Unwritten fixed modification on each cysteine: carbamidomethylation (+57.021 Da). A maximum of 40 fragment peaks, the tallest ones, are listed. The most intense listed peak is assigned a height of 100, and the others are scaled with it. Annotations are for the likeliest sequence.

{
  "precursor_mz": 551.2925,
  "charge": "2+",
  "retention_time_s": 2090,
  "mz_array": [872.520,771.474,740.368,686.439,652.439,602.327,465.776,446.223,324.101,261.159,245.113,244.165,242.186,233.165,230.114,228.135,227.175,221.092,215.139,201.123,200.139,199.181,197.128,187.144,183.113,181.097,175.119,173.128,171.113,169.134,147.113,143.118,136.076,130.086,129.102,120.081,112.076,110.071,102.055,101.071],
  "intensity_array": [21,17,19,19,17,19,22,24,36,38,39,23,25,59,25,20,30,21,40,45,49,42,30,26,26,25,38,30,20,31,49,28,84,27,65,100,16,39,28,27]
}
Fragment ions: 110.071 = imm H; 120.081 = imm F; 136.076 = imm Y; 230.114 = y2+; 233.165 = a2+; 261.159 = b2+; 740.368 = y6+
Best hit: FLTPIYHPN [less likely]
Neutral mass: 1100.570 Da

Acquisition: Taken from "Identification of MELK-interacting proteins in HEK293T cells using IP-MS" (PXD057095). The sample was sourced from Homo sapiens. Recorded for this sample: strain: HEK293T; material: cell lysate; extract: anti-FLAG immunoprecipitate, 3×FLAG peptide eluate; time: 48 h after transfection. Cleavage enzyme: trypsin. How were the spectra acquired? On Q Exactive HF, using HCD.